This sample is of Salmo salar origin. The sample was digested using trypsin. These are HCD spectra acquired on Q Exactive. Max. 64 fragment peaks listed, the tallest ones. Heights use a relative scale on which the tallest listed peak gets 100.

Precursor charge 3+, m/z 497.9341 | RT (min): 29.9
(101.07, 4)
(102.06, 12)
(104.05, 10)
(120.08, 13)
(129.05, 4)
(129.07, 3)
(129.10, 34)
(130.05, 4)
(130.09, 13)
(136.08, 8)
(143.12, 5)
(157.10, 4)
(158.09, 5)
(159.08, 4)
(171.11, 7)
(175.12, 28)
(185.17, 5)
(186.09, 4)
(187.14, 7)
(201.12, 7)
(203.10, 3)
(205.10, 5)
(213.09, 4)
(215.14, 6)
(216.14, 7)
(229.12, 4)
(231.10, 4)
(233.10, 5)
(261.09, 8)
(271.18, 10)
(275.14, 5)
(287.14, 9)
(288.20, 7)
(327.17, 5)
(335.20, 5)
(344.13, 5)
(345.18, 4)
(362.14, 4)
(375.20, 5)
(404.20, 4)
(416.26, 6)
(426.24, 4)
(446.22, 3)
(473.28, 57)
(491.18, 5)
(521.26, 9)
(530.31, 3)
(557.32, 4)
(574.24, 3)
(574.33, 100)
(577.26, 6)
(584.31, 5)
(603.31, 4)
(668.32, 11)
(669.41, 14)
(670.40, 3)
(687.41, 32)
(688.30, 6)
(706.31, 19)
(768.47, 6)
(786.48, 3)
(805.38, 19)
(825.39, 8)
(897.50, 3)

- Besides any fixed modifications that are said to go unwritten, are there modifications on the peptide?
  Modifications to report: none.

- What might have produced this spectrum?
  SKETMEVLTGQIR (very high)

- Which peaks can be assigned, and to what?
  {"101.07": "imm(Q)", "102.06": "imm(E)", "104.05": "imm(M)", "158.09": "y1-NH3", "159.08": "internal TG", "175.12": "y1", "186.09": "internal GQ", "187.14": "internal LT-CO", "201.12": "internal EV-CO", "203.10": "internal ET-CO", "205.10": "internal TM-CO", "213.09": "internal ET-H2O", "215.14": "internal LT", "216.14": "b2", "229.12": "internal EV", "231.10": "internal ET", "233.10": "internal TM", "261.09": "internal ME", "271.18": "y2-NH3", "287.14": "internal TGQ", "288.20": "y2", "327.17": "b3-H2O", "335.20": "y6-H2O(2+)", "344.13": "internal ETM-H2O", "345.18": "b3", "362.14": "internal ETM", "416.26": "y3", "446.22": "b4", "473.28": "y4", "491.18": "internal ETME", "574.33": "y5", "577.26": "b5", "669.41": "y6-H2O", "670.40": "y6-NH3", "687.41": "y6", "688.30": "b6-H2O", "706.31": "b6", "768.47": "y7-H2O", "786.48": "y7", "805.38": "b7", "897.50": "y8-H2O"}

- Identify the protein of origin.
  Sex hormone-binding globulin (shbg, A0A1S3N6W1), residues 156 to 168.

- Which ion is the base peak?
  Peak m/z 574.33 -> y5: the last 5 residues (TGQIR), charge 1+.